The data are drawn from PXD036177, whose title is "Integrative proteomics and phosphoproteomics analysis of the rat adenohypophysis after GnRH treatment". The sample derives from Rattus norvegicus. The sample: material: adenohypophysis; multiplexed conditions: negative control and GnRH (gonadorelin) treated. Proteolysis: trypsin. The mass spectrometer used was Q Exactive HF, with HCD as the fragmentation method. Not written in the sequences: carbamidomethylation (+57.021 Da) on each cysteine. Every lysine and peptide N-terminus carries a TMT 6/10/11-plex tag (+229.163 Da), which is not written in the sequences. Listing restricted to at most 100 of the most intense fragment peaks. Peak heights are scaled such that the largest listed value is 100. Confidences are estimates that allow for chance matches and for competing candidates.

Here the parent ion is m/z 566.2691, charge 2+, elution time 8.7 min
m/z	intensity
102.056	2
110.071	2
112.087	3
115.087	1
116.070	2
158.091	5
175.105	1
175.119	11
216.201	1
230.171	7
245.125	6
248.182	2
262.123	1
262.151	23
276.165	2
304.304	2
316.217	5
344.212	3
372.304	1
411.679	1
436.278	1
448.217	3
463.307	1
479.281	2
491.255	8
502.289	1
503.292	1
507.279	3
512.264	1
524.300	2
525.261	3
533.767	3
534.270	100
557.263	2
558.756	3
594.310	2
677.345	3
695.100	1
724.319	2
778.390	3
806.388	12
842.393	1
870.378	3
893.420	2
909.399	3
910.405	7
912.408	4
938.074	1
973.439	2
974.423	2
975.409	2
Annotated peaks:
175.119	y1+
262.151	y2+
344.212	b1+
507.279	b2+
594.310	b3+
870.378	b5+
158.091	y1-NH3+
245.125	y2-NH3+
677.345	b4-CH4SO+
724.319	b4-NH3+
806.388	b5-CH4SO+
893.420	b6-CH4SO+
316.217	a1+
479.281	a2+
842.393	a5+
534.270	parent-CH4SO++
557.263	parent-H2O++
102.056	E immonium
112.087	R-NH3 immonium
230.171	whole tag
Possible sequences:
1. NYSM[+15.9949]ESR, 98%
Chemical formula: C43[13C]4H75N12[15N]O17S
Precursor mass error: +0.6 ppm
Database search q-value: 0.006